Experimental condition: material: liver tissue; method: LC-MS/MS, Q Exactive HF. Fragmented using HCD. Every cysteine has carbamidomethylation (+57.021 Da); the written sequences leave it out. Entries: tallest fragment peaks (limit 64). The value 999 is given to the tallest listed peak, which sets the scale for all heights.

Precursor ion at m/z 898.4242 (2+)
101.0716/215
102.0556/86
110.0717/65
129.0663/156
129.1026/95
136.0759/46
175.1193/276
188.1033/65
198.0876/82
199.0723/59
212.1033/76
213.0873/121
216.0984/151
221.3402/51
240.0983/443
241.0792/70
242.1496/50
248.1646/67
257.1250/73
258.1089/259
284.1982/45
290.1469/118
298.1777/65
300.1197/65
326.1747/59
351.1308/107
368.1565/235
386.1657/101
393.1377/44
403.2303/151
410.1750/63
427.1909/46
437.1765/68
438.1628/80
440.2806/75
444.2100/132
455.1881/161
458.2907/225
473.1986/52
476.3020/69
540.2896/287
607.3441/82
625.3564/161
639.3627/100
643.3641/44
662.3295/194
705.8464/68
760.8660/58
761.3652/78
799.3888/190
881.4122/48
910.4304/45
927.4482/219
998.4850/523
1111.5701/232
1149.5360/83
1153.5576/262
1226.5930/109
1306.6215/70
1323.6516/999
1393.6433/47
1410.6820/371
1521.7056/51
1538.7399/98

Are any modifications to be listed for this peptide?
Modifications to report: none.

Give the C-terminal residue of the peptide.
Residue: arginine (R).

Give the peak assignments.
- 175.12: y(1) +R
- 290.15: y(2) +D
- 403.23: y(3) +L
- 540.29: y(4) +H
- 639.36: y(5) +V
- 799.39: y(6) +C
- 927.45: y(7) +Q
- 998.49: y(8) +A
- 1111.57: y(9) +I
- 1226.59: y(10) +D
- 1323.65: y(11) +P
- 662.33: y(11)^2+
- 1410.68: y(12) +S
- 705.85: y(12)^2+
- 1538.74: y(13) +Q
- 258.11: b(2) +EQ
- 386.17: b(3) +Q
- 473.20: b(4) +S
- 1306.62: y(11)-17
- 1521.71: y(13)-17
- 760.87: y(13)-18^2+
- 761.37: y(13)-17^2+
- 240.10: b(2)-18
- 241.08: b(2)-17
- 368.16: b(3)-18
- 455.19: b(4)-18
- 102.06: a(1)
- 188.10: int QS-28
- 198.09: int QS-18
- 213.09: int PD
- 216.10: int QS
- 257.13: int QQ
- 300.12: int SPD
- 101.07: Imm-Q
- 110.07: Imm-H

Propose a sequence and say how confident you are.
EQQSPDIAQCVHLDR
Match confidence: 0.99

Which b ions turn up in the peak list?
b2, b3 and b4.

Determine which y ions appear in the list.
y1, y2, y3, y4, y5, y6, y7, y8, y9, y10, y11, y12 and y13.